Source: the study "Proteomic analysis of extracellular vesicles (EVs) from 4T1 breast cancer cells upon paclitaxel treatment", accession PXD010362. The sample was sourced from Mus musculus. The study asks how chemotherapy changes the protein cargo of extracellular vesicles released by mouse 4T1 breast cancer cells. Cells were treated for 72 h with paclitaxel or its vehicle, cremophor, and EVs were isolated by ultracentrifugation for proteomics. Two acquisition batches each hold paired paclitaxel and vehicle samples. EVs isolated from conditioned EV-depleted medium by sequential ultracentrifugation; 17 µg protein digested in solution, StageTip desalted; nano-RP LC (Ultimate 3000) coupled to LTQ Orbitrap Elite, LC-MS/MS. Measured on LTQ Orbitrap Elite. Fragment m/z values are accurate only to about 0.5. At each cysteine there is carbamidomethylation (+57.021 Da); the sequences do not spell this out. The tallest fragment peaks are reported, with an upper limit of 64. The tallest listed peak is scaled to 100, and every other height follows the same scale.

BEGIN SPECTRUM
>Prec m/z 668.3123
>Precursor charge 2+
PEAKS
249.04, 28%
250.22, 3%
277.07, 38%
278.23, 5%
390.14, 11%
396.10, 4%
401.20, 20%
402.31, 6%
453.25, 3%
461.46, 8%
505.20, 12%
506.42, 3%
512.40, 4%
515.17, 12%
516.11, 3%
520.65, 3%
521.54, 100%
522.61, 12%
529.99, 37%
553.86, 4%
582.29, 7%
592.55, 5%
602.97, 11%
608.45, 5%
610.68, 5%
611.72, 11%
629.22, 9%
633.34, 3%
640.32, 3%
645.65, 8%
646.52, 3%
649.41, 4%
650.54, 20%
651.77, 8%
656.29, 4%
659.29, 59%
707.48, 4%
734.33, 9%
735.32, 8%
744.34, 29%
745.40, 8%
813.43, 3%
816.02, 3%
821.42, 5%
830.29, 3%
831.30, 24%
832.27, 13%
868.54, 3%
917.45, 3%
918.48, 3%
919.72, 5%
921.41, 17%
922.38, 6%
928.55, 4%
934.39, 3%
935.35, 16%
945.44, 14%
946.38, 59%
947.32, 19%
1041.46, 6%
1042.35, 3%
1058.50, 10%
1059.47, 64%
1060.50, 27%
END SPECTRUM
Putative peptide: LYDS(ph)MKGKGTR 80%; alternatively LYDSMKGKGT(ph)R 15%
Protein: Annexin A2 (Anxa2, P07356); Taxon: Mus musculus; Precursor neutral mass: 1334.610 Da
Annotation for the first candidate:
a2 249.04
b2 277.07
b8-H3PO4(2+) 453.25
y4 461.46
y9(2+) 529.99
y10-H2O(2+) 602.97
y10(2+) 611.72
parent-H2O(2+) 659.29
y9-H2O 1041.46
y9 1059.47